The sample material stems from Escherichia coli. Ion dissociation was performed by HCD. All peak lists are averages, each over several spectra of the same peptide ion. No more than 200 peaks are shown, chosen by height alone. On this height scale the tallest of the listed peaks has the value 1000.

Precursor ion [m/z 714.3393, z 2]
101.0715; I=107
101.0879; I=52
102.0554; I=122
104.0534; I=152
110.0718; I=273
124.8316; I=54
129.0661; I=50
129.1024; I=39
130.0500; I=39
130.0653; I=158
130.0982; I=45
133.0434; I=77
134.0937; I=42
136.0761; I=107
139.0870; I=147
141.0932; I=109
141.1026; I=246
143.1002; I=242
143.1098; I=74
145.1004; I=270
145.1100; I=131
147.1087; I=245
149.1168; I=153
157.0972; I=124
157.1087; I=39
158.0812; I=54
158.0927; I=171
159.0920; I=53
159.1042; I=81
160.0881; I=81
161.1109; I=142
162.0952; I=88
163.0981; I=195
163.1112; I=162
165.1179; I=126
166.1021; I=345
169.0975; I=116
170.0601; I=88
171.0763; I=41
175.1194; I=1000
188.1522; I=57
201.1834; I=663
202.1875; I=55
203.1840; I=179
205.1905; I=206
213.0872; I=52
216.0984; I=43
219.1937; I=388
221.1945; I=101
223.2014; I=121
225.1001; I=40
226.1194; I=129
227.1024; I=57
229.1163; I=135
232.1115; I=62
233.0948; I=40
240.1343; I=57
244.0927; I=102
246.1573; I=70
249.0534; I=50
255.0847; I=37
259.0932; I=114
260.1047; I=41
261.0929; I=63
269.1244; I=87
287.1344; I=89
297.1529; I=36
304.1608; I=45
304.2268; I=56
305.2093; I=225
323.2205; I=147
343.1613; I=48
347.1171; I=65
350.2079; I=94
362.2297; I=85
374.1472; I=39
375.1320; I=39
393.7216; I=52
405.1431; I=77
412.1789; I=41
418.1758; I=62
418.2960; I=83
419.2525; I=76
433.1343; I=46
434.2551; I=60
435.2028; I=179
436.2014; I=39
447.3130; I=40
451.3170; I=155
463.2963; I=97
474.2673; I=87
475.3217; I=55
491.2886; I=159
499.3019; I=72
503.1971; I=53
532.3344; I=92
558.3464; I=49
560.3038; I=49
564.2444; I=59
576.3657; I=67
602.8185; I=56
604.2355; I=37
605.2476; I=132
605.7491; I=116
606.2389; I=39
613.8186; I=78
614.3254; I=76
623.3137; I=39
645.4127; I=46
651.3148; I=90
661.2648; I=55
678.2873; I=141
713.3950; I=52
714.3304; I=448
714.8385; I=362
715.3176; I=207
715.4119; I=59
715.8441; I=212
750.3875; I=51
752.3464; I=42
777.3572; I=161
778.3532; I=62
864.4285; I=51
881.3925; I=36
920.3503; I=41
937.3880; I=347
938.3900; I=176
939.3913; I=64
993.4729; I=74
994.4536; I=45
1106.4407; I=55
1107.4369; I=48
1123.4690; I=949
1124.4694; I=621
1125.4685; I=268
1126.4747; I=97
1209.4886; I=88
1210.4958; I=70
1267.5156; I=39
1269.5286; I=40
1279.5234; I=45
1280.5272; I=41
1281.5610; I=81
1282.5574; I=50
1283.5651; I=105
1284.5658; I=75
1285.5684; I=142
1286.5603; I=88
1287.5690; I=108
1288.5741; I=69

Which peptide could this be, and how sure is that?
(+304.21)-WC(+57.02)VNEMER - 0.99

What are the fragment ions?
| m/z | ion |
|---|---|
| 175.1194 | y1 |
| 714.3304 | precursor++ |
| 714.8385 | precursor++ iso1 |
| 937.3880 | y7 |
| 305.2093 | tag ion |
| 435.2028 | y3 |
| 938.3900 | y7 iso1 |
| 158.0927 | y1-NH3 |
| 777.3572 | y6 |
| 491.2886 | b1 |
| 104.0534 | imm M |
| 678.2873 | y5 |
| 102.0554 | imm E |
| 463.2963 | a1 |
| 651.3148 | b2 |
| 287.1344 | y2-NH3 |
| 133.0434 | imm C(cam) |
| 993.4729 | b5 |
| 939.3913 | y7 iso2 |
| 418.1758 | y3-NH3 |
| 778.3532 | y6 iso1 |
| 564.2444 | y4 |
| 661.2648 | y5-NH3 |
| 503.1971 | internal-C(+57.02)VNE |
| 159.0920 | imm W |
| 864.4285 | b4 |
| 750.3875 | b3 |
| 343.1613 | internal-VNE |
| 304.1608 | y2 |
| 920.3503 | y7-NH3 |
| 374.1472 | internal-C(+57.02)VN |
| 375.1320 | internal-NEM |
| 436.2014 | y3 iso1 |
| 157.1087 | y1-H2O |

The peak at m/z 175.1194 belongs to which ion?
For m/z 175.1194, the assignment is y1: the last residue (R), charge 1+.

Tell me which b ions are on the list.
b1, b2, b3, b4 and b5.

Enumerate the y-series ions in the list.
y1, y2, y3, y4, y5, y6 and y7.